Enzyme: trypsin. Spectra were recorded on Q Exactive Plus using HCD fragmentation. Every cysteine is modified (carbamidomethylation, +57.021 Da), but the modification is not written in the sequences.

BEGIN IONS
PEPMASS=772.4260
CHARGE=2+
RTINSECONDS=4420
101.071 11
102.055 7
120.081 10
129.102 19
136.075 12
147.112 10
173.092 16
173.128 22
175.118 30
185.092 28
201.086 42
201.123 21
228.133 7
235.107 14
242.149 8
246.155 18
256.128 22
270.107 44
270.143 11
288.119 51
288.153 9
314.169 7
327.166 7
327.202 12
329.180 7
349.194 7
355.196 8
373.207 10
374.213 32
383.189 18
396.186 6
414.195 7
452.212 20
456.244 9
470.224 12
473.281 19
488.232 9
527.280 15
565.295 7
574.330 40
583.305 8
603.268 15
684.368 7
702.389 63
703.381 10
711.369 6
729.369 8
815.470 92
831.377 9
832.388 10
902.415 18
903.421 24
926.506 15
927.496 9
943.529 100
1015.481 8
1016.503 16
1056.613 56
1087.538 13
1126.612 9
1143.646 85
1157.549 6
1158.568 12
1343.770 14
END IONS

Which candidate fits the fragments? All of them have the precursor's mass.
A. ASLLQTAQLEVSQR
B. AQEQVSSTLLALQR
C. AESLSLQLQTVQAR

C (AESLSLQLQTVQAR). How many b and y ions match? 1 for A, 2 for B and 15 for C.

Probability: 0.99
Ion assignments: 101.071 Q immonium; 102.055 E immonium; 173.092 a2; 173.128 int SL-CO; 175.118 y1; 201.086 b2; 201.123 int SL; 228.133 int VQ; 242.149 int LQ; 246.155 y2; 270.107 b3-H2O; 270.143 int SLS-H2O; 288.119 b3; 288.153 int SLS; 329.180 int SLQ; 374.213 y3; 383.189 b4-H2O; 470.224 b5-H2O; 473.281 y4; 488.232 b5; 574.330 y5; 583.305 b6-H2O; 702.389 y6; 711.369 b7-H2O; 729.369 b7; 815.470 y7; 926.506 y8-NH3; 943.529 y8; 1056.613 y9; 1126.612 y10-NH3; 1143.646 y10; 1343.770 y12
Likely also present: AAIEAAIAEVPESDR/2 at m/z 771.40, with 456.244 b5; 527.280 b6; 603.268 y5; 831.377 y7; 902.415 y8